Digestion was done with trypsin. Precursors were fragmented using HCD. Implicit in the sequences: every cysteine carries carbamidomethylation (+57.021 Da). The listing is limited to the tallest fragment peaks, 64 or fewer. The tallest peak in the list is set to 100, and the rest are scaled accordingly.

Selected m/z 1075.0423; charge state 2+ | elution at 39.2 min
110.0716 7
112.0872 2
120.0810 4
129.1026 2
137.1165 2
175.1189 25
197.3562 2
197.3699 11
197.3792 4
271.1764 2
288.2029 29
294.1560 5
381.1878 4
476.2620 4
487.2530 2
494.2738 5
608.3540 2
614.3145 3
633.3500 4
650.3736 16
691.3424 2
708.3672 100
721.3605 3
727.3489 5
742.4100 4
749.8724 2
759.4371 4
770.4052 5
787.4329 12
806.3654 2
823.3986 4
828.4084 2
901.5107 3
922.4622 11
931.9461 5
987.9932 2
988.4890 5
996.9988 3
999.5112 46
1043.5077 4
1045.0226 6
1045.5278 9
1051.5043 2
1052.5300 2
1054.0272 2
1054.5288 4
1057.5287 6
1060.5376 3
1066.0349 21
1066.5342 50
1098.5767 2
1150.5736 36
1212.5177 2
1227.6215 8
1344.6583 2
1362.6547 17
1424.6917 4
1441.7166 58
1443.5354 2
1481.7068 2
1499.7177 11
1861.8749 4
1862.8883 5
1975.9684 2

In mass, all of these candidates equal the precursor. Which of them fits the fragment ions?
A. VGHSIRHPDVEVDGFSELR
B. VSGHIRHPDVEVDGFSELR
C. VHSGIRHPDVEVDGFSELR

(A)
Matched b and y ion counts: 25 for A, 23 for B and 23 for C.

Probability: 99%
Peak labels: y1 +R 175.1189; y2 +L 288.2029; y6 708.3672; y7 +D 823.3986; y8 +V 922.4622; y9 +E 1051.5043; y10 +V 1150.5736; y12 +PD 1362.6547; y13 +H 1499.7177; y14^2+ +R 828.4084; y17^2+ +HSI 996.9988; b3 +VGH 294.1560; b4 +S 381.1878; b5 +I 494.2738; b6 +R 650.3736; b7 +H 787.4329; b9 +PD 999.5112; b10 +V 1098.5767; b11 +E 1227.6215; b11^2+ 614.3145; b13 +VD 1441.7166; b13^2+ 721.3605; b14^2+ +G 749.8724; b17 +FSE 1861.8749; b18^2+ +L 987.9932; y2-NH3 271.1764; y4-NH3 487.2530; y6-NH3 691.3424; y7-NH3 806.3654; y17-NH3 1975.9684; y17-NH3^2+ 988.4890; b5-H2O 476.2620; b6-NH3 633.3500; b7-NH3 770.4052; b13-NH3 1424.6917; b14-NH3 1481.7068; a2 129.1026; a7 759.4371; precursor-H2O^2+ 1066.0349; precursor-NH3^2+ 1066.5342; Imm-H 110.0716; Imm-R-NH3 112.0872; Imm-F 120.0810; b17 13C 1862.8883